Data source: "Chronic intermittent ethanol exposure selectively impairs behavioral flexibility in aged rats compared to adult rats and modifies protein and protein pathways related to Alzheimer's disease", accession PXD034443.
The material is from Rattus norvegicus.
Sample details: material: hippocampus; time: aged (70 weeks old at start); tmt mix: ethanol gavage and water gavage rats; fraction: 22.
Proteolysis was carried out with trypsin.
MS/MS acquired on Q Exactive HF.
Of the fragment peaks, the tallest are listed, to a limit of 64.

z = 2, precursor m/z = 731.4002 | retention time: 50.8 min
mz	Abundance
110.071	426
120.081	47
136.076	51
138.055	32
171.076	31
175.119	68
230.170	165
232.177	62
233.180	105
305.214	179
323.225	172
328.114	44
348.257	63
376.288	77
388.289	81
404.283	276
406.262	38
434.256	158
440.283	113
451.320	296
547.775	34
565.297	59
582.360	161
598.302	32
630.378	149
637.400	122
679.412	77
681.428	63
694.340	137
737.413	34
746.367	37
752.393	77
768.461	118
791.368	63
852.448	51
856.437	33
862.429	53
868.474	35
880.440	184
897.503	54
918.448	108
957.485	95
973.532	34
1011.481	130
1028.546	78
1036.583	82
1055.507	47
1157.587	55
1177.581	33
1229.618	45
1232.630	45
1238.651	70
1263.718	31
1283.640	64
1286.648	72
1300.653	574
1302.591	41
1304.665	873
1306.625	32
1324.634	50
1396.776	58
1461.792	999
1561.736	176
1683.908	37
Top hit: (+304.21)-EMESVMK(+304.21)
Confidence in the match: 0.99
Mass error: -0.4 ppm; Intensity explained: 35%; Bonds covered: 6 of 6; Measured neutral mass: 1460.786 Da
Marked peaks: 305.21 -> tag ion, 406.26 -> a1, 434.26 -> b1, 451.32 -> y1, 565.30 -> b2, 582.36 -> y2, 681.43 -> y3, 694.34 -> b3, 768.46 -> y4, 852.45 -> a5, 862.43 -> b5-H2O, 880.44 -> b5, 897.50 -> y5, 1011.48 -> b6, 1028.55 -> y6, 1461.79 -> parent